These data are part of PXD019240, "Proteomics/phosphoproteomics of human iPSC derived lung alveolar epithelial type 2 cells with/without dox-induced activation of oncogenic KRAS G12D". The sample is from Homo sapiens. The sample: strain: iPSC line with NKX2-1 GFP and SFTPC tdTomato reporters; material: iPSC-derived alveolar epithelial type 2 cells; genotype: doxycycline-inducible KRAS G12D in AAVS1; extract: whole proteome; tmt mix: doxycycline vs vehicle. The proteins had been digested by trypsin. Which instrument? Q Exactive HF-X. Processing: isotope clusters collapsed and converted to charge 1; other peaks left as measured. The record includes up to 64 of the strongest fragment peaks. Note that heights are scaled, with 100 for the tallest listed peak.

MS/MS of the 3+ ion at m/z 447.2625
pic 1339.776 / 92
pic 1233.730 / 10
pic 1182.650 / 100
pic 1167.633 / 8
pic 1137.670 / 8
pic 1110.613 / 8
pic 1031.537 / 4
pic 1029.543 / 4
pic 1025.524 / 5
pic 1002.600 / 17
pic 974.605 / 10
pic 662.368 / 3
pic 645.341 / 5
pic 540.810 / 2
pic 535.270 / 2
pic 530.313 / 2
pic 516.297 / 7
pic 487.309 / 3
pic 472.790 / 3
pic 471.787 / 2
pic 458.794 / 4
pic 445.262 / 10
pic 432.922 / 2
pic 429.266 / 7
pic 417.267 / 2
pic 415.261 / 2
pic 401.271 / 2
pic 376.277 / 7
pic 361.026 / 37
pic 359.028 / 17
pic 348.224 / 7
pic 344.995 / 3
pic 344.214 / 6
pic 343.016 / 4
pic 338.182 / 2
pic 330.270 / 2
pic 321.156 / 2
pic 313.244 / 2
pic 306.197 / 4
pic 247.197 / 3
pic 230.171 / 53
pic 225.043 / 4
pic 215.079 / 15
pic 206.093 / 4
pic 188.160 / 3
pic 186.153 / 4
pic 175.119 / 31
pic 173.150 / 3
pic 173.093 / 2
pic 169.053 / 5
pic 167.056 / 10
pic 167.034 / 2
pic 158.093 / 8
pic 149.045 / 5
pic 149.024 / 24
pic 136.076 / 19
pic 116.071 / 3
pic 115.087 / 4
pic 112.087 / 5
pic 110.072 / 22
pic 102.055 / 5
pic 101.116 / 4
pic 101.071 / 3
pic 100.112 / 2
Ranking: {"[TMT6plex]-NTAEK[TMT6plex]YR": "confident, 99%"}
Chemical formula: C53[13C]8H100N14[15N]2O17
Monoisotopic mass: 1338.7661 Da
Share of listed intensity explained: 43%
Backbone bonds with an ion: 6 of 6
From protein: Structural maintenance of chromosomes protein 2 (SMC2, O95347)
Location: 707-713
Precursor neutral mass: 1338.766 Da
Residues whose order the peaks leave open: none
Assigned peaks:
pic 1339.776 / 92 p
pic 1233.730 / 10 ?
pic 1182.650 / 100 ?
pic 1167.633 / 8 ?
pic 1137.670 / 8 ?
pic 1110.613 / 8 ?
pic 1031.537 / 4 ?
pic 1029.543 / 4 ?
pic 1025.524 / 5 ?
pic 1002.600 / 17 b5
pic 974.605 / 10 a5
pic 662.368 / 3 ?
pic 645.341 / 5 b4
pic 540.810 / 2 ?
pic 535.270 / 2 ?
pic 530.313 / 2 ?
pic 516.297 / 7 b3
pic 487.309 / 3 ?
pic 472.790 / 3 ?
pic 471.787 / 2 ?
pic 458.794 / 4 ?
pic 445.262 / 10 b2
pic 432.922 / 2 ?
pic 429.266 / 7 ?
pic 417.267 / 2 a2
pic 415.261 / 2 ?
pic 401.271 / 2 ?
pic 376.277 / 7 ?
pic 361.026 / 37 ?
pic 359.028 / 17 ?
pic 348.224 / 7 y3²⁺
pic 344.995 / 3 ?
pic 344.214 / 6 b1
pic 343.016 / 4 ?
pic 338.182 / 2 y2
pic 330.270 / 2 ?
pic 321.156 / 2 y2-NH3
pic 313.244 / 2 ?
pic 306.197 / 4 ?
pic 247.197 / 3 ?
pic 230.171 / 53 tag ion
pic 225.043 / 4 ?
pic 215.079 / 15 ?
pic 206.093 / 4 ?
pic 188.160 / 3 ?
pic 186.153 / 4 ?
pic 175.119 / 31 y1
pic 173.150 / 3 ?
pic 173.093 / 2 ?
pic 169.053 / 5 ?
pic 167.056 / 10 ?
pic 167.034 / 2 ?
pic 158.093 / 8 y1-NH3
pic 149.045 / 5 ?
pic 149.024 / 24 ?
pic 136.076 / 19 Imm-Y
pic 116.071 / 3 ?
pic 115.087 / 4 ?
pic 112.087 / 5 Imm-R-NH3
pic 110.072 / 22 ?
pic 102.055 / 5 Imm-E
pic 101.116 / 4 ?
pic 101.071 / 3 ?
pic 100.112 / 2 ?